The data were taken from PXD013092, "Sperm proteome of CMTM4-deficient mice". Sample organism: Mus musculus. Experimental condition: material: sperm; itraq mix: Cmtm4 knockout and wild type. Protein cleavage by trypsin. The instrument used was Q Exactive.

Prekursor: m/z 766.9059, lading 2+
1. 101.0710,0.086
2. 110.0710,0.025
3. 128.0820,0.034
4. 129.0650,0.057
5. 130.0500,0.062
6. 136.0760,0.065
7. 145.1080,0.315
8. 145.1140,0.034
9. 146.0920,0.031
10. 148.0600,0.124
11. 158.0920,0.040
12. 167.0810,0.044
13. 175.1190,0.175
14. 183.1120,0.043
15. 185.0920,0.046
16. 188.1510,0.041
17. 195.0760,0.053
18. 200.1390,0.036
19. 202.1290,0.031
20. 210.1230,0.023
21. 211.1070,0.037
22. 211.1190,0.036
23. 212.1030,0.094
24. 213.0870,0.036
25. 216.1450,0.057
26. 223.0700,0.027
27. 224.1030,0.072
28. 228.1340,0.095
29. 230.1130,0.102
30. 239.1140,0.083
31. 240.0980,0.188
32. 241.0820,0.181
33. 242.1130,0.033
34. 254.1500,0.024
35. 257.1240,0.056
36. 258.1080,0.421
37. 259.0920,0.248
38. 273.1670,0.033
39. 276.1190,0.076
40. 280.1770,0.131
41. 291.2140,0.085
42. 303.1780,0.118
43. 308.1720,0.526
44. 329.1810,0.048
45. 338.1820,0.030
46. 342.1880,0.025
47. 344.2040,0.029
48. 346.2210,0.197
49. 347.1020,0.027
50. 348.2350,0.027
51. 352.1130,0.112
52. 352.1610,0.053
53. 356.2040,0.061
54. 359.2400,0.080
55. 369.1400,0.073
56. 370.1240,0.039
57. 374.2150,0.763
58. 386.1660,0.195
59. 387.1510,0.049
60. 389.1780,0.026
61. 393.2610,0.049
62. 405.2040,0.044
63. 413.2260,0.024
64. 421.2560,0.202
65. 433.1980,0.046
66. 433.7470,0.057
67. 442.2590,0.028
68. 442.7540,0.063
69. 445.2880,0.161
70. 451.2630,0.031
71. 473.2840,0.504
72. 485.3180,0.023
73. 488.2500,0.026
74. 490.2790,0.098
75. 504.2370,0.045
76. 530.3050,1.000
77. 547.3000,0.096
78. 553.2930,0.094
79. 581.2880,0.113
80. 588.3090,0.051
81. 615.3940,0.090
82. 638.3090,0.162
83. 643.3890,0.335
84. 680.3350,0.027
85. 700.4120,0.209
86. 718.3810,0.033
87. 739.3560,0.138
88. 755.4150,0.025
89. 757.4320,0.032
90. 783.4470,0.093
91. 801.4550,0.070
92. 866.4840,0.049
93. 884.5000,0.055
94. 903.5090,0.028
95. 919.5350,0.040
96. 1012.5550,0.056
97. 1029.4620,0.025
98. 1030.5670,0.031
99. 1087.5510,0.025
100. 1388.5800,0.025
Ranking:
1. (+144.10)-ASAVGIGTTQVQQE	confident, 99%
Modified residues: an iTRAQ 4-plex tag on the N-terminus
Calculated mass: 1531.7964 Da
Cleavages seen: 11 of 13
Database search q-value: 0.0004
Measured neutral mass: 1531.797 Da
Specificity: one end was not made by the enzyme
Order not shown by the fragments: T9-Q10, V11-Q12
Fragment ions: 101.0710 imm. Q, 130.0500 y(1)-H2O, 145.1080 whole tag, 148.0600 y(1), 188.1510 a(1), 200.1390 internal QV-CO, 212.1030 internal TQ-H2O, 216.1450 b(1), 228.1340 internal QV, 230.1130 internal TQ, 257.1240 internal QQ, 258.1080 y(2)-H2O, 259.0920 y(2)-NH3, 276.1190 y(2), 303.1780 b(2), 329.1810 internal TQV, 346.2210 a(3), 356.2040 b(3)-H2O, 374.2150 b(3), 386.1660 y(3)-H2O, 387.1510 y(3)-NH3, 445.2880 a(4), 473.2840 b(4), 530.3050 b(5), 615.3940 a(6), 643.3890 b(6), 700.4120 b(7), 783.4470 b(8)-H2O, 801.4550 b(8), 884.5000 b(9)-H2O, 1012.5550 b(10)-H2O, 1030.5670 b(10)